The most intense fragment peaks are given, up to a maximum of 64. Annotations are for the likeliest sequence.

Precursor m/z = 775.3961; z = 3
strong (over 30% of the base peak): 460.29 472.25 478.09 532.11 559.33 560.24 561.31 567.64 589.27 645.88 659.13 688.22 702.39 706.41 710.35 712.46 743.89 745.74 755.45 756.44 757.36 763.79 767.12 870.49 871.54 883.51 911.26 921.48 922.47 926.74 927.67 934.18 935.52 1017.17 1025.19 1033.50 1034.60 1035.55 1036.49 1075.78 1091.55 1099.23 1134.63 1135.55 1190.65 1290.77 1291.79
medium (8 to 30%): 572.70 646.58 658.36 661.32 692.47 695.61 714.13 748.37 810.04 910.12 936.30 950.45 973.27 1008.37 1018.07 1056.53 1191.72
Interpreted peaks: nothing assigned
Peptide matches: not identified
Precursor neutral mass: 2323.166 Da

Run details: The origin of the sample is Cutibacterium granulosum DSM 20700. The enzyme used for digestion was trypsin. Fragment spectra were generated by CID and measured on Orbitrap Fusion Lumos. Fragment m/z values are accurate only to about 0.5.